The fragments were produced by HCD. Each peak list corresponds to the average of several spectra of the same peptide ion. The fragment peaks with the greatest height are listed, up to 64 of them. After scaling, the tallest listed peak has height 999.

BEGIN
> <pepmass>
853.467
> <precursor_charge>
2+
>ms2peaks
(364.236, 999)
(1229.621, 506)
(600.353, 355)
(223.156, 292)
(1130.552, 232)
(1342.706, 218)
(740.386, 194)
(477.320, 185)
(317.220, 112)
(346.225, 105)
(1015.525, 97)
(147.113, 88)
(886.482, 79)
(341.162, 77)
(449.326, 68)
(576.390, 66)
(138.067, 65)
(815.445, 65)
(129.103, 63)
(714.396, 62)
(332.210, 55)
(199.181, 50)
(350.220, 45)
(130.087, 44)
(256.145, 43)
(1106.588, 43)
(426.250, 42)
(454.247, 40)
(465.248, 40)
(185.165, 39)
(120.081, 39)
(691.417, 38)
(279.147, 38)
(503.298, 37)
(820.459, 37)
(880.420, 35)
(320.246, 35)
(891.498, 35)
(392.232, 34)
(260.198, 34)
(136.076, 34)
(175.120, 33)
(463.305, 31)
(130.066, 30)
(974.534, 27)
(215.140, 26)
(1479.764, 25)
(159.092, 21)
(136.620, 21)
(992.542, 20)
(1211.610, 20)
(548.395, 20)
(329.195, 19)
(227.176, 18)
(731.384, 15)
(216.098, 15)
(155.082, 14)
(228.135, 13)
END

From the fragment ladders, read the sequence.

At charge 2+, a precursor m/z of 853.467 gives a neutral mass of 1704.919 Da.

Reading from the C-terminal end, the y series starts at water plus a proton (19.018):
y1 147.113: +128.095 = K
y2 260.198: +113.085 = L/I
y3 317.220: +57.022 = G
y4 503.298: +186.078 = W
y5 600.353: +97.055 = P
y6 714.396: +114.043 = N
y7 815.445: +101.049 = T
y8 886.482: +71.037 = A
y9 1015.525: +129.043 = E
y10 1130.552: +115.027 = D
y11 1229.621: +99.069 = V
y12 1342.706: +113.085 = L/I
y13 1479.764: +137.058 = H
The last y ion falls 226.16 short of MH+, which corresponds to perhaps L/I + L/I

b series, read from the N-terminus, starting from a proton (1.007):
b2 227.176: +226.169 = perhaps L/I + L/I
b3 364.236: +137.060 = H
b4 477.320: +113.084 = L/I
b5 576.390: +99.070 = V
b6 691.417: +115.027 = D
b7 820.459: +129.042 = E
b8 891.498: +71.039 = A
b9 992.542: +101.044 = T
b10 1106.588: +114.046 = N

So far the sequence reads [gap 226.169]HLVDEATNPWGLK, with masses in place of the unread parts. L is written for L/I.

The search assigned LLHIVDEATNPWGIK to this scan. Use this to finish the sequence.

Gap 226.169 -> LL (226.168)
Peptide mass: 1704.920 Da (calculated).

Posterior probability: 0.99
Ions assigned:
129.103,y1-H2O+
130.087,y1-NH3+
147.113,y1+
159.092,immonium W
199.181,a2+
216.098,int(TN)
227.176,b2+
260.198,y2+
317.220,y3+
341.162,int(PWG)
346.225,b3-H2O+
350.220,int(HIV)
364.236,b3+
449.326,a4+
454.247,int(PWGI)
463.305,int(LHIV)
465.248,int(HIVD)
477.320,b4+
503.298,y4+
548.395,a5+
576.390,b5+
600.353,y5+
691.417,b6+
714.396,y6+
731.384,y13-H2O++
740.386,y13++
815.445,y7+
820.459,b7+
886.482,y8+
891.498,b8+
974.534,b9-H2O+
992.542,b9+
1015.525,y9+
1106.588,b10+
1130.552,y10+
1211.610,y11-H2O+
1229.621,y11+
1342.706,y12+
1479.764,y13+